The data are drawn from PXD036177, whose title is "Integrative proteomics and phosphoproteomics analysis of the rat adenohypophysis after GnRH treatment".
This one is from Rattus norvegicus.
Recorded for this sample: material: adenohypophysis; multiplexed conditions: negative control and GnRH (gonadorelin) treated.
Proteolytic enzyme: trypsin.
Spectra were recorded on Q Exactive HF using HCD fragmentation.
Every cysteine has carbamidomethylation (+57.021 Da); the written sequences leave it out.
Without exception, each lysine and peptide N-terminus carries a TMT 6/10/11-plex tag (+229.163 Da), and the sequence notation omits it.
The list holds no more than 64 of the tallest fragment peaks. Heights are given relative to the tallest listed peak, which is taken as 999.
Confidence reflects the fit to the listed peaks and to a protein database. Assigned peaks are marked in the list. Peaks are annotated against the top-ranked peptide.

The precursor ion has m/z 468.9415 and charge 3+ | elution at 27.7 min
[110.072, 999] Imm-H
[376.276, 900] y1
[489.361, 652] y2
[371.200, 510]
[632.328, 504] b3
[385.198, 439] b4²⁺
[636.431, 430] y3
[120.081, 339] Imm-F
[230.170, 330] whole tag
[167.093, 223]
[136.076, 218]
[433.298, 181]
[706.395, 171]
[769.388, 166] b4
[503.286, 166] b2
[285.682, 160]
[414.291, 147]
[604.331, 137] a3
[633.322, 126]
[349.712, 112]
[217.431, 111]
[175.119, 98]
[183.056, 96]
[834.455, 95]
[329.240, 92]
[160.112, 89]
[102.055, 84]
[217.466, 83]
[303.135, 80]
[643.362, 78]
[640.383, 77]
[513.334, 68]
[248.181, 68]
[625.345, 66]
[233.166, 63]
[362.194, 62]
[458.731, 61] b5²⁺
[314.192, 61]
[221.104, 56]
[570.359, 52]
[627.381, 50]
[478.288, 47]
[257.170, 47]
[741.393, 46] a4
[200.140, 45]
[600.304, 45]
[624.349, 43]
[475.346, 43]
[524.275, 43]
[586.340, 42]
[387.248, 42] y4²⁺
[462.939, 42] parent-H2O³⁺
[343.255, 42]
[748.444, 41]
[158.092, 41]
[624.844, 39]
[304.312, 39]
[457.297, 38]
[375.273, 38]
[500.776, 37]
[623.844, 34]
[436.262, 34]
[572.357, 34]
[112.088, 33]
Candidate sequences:
1) CLQ(+0.98)HFLK	0.98
PTMs: deamidation on Q3
Molecular formula: C59[13C]8H107N13[15N]2O15S
Mass error: +1.8 ppm
Cleavages seen: 5 of 6